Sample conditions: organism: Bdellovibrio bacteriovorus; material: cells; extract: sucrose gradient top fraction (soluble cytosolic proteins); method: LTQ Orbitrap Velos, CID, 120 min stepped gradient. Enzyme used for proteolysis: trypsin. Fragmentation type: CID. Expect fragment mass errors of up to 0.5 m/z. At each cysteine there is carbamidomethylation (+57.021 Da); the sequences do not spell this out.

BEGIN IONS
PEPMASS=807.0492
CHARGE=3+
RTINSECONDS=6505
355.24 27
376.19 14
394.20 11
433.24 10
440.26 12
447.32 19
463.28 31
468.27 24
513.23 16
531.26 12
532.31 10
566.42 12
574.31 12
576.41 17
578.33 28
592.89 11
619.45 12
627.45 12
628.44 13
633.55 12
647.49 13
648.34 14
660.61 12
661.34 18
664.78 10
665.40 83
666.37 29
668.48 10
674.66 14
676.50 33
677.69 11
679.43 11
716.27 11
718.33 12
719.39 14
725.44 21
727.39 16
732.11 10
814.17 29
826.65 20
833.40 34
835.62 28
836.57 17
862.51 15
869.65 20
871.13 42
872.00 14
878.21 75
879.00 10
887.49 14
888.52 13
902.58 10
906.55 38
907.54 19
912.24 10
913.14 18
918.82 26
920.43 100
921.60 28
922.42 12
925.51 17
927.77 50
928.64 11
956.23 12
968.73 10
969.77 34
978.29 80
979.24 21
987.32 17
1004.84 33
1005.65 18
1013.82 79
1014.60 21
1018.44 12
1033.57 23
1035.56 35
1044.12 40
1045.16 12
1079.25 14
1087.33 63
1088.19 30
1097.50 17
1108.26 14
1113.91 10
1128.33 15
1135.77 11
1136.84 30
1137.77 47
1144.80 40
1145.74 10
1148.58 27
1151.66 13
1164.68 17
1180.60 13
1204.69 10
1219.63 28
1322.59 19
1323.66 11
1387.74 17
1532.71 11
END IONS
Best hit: MDM[Oxidation]ATLAHPISAEELQSMNSVK [50%]; or M[Oxidation]DMATLAHPISAEELQSMNSVK [45%]
Too few site-determining ions to place the modification firmly.
Measured neutral mass: 2418.126 Da
Ions assigned (top candidate): y4 (447.32), y5 (578.33), y6 (665.40), y8 (906.55), y9 (1035.56), y10 (1164.68), y12 (1322.59), y13²⁺ (718.33), y14 (1532.71), y15²⁺ (835.62), y16²⁺ (871.13), y17²⁺ (927.77), y18²⁺ (978.29), y19²⁺ (1013.82), y19³⁺ (676.50), y20²⁺ (1087.33), y21²⁺ (1144.80), b3 (394.20), b5 (566.42), b6 (679.43), b8 (887.49), b10 (1097.50), b11²⁺ (592.89), b12²⁺ (628.44), b15²⁺ (814.17), b16²⁺ (878.21), b18²⁺ (987.32), b19²⁺ (1044.12), y6-NH3 (648.34), b6-H2O (661.34), y6+i (666.37), y8+i (907.54), y12+i (1323.66)